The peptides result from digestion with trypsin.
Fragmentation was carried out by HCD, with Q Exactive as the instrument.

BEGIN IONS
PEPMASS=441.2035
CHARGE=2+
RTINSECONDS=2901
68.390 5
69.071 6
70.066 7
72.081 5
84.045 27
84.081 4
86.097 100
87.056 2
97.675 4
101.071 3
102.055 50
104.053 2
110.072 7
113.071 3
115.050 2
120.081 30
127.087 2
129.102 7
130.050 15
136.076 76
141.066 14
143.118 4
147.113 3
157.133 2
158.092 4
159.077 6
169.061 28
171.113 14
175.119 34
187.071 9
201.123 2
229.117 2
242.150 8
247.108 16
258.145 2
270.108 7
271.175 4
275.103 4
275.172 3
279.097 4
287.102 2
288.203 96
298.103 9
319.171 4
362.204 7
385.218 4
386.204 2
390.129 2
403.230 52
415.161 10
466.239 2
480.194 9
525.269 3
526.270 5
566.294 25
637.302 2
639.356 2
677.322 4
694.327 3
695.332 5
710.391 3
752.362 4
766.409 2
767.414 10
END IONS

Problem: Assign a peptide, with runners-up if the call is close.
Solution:
1) EGEYDLR, 0.99

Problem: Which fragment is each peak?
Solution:
y1+ 175.119
y2+ 288.203
y3+ 403.230
y4+ 566.294
y5+ 695.332
y6+ 752.362
b2+ 187.071
y1-NH3+ 158.092
y2-NH3+ 271.175
y3-H2O+ 385.218
y3-NH3+ 386.204
y5-H2O+ 677.322
b2-H2O+ 169.061
b3-H2O+ 298.103
a1+ 102.055
a2+ 159.077
DL-CO internal 201.123
DL internal 229.117
YD internal 279.097
imm E-H2O 84.045
imm L/I 86.097
imm Y 136.076
Another precursor seems to contribute: IGALYSQK, 2+, precursor 440.25. Ions: y1+ 147.113, b2+ 171.113, b3+ 242.150, y2+ 275.172, y3+ 362.204, y4+ 525.269, y7+ 766.409